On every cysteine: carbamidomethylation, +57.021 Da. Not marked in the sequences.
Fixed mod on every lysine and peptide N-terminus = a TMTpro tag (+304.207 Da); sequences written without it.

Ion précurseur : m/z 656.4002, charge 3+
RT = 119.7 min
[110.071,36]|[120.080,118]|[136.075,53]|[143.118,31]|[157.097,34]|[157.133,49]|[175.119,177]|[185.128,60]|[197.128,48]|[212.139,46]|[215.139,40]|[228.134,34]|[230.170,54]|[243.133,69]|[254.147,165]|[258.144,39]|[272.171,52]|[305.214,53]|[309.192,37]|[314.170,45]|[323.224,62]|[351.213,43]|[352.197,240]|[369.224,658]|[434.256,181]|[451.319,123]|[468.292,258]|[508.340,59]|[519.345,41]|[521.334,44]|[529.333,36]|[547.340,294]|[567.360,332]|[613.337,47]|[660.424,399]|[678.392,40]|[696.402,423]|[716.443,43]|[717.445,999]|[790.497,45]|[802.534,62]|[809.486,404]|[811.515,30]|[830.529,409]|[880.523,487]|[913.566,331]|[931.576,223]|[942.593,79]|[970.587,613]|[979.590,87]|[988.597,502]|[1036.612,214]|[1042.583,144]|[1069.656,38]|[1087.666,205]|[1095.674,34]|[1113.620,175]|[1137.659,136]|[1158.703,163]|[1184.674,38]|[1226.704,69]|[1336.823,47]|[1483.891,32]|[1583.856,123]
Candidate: EILGLTGVALEVVPPR, probability 99%
Chemical formula: C84[13C]7H156N20[15N]2O25
Calculated monoisotopic mass: 1966.1788 Da
Share of listed intensity explained: 83%
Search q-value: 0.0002
Protein: Uncharacterized protein (1810009N02Rik, Q9D927)
Residues: 26-41
Taxon: Mus musculus
Neutral mass: 1966.179 Da
Assigned peaks: 175.119 y1, 272.171 y2, 369.224 y3, 468.292 y4, 567.360 y5, 696.402 y6, 809.486 y7, 880.523 y8, 979.590 y9, 1036.612 y10, 1137.659 y11, 434.256 b1, 547.340 b2, 660.424 b3, 717.445 b4, 830.529 b5, 931.576 b6, 988.597 b7, 1087.666 b8, 1158.703 b9, 351.213 y3-H2O, 352.197 y3-NH3, 678.392 y6-H2O, 529.333 b2-H2O, 913.566 b6-H2O, 970.587 b7-H2O, 1069.656 b8-H2O, 519.345 a2, 802.534 a5, 157.097 internal GV, 157.133 internal AL-CO, 185.128 internal AL, 197.128 internal VP, 215.139 internal LT, 228.134 internal GVA, 243.133 internal LE, 258.144 internal TGV, 314.170 internal ALE, 305.214 cleaved tag

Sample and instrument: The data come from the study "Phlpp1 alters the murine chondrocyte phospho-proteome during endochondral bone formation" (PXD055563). Species of origin: Mus musculus. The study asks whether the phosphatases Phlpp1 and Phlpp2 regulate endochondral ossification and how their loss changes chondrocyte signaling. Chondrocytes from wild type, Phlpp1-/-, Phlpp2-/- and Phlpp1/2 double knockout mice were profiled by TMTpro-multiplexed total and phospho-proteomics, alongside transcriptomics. Conditions of this sample: material: chondrocytes; extract: total protein (unenriched); fraction: 01. Proteins were cut into peptides with trypsin. MS/MS acquired on Orbitrap Fusion Lumos.